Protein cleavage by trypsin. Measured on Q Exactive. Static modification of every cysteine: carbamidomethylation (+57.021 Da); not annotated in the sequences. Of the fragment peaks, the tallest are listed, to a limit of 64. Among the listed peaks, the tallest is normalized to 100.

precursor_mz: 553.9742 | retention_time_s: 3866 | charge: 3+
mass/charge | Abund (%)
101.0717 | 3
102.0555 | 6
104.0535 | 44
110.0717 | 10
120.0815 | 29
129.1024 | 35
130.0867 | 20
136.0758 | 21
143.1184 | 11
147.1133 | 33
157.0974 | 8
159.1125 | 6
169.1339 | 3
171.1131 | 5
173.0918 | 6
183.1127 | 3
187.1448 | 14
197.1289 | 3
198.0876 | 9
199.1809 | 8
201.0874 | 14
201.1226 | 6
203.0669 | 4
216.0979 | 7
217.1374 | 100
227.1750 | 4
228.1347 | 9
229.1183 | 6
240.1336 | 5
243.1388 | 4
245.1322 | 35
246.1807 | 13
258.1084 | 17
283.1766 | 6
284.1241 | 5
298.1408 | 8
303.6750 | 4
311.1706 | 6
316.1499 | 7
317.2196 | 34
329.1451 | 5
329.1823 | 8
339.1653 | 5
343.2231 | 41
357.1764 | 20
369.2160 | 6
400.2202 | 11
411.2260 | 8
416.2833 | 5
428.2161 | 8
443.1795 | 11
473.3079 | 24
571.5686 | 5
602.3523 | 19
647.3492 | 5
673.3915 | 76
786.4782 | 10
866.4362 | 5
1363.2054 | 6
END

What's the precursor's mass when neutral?
1658.901 Da, which is the difference m/z − 1.00728 multiplied by 3.

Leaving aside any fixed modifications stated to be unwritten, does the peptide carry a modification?
No, there is none to report.

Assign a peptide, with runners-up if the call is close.
MLLDSVNTIAEGVAVK
Conf.: 99%

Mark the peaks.
immonium E 102.0555, immonium M 104.0535, y1-H2O 129.1024, y1-NH3 130.0867, internal-VA-CO 143.1184, y1 147.1133, internal-GV 157.0974, y3²⁺ 159.1125, internal-VA 171.1131, internal-AE-CO 173.0918, internal-NT-H2O 198.0876, internal-LL-CO 199.1809, internal-AE 201.0874, internal-LD-CO 201.1226, internal-DS 203.0669, internal-NT 216.0979, a2 217.1374, internal-LL 227.1750, internal-GVA 228.1347, internal-LD 229.1183, b2 245.1322, y2 246.1807, internal-AEG 258.1084, internal-LDS-H2O 298.1408, internal-NTI-H2O 311.1706, internal-LDS 316.1499, y3 317.2196, internal-NTI 329.1823, internal-AEGV 357.1764, internal-NTIA 400.2202, y4 416.2833, y5 473.3079, y6 602.3523, y7 673.3915, y8 786.4782

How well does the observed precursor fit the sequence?
theoretical_mz=553.9710; error=+5.7 ppm.

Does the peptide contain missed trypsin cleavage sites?
None.

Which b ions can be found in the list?
b2.